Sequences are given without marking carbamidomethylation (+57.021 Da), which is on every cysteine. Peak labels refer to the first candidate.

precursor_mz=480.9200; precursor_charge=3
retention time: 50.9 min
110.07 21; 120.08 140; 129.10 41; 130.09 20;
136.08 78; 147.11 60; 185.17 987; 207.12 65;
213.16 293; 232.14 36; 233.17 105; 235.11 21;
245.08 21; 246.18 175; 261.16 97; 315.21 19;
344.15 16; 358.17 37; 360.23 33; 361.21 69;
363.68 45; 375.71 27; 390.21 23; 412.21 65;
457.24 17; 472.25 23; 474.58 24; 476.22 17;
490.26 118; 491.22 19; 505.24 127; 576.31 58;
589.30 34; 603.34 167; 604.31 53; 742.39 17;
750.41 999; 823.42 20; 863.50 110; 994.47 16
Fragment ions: none
Best hit: unassigned
Precursor neutral mass: 1439.738 Da

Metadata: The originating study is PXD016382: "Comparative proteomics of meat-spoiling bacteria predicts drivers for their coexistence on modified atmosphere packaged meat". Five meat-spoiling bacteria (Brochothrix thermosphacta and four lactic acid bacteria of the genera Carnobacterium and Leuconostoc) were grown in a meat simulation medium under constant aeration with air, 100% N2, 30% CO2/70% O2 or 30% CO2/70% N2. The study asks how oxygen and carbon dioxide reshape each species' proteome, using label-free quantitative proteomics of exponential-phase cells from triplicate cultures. Recorded for this sample: material: bacterial cells; medium: meat simulation medium; time: exponential growth phase. The digesting enzyme was trypsin. The measurements used Q Exactive HF-X as the mass spectrometer and HCD for fragmentation.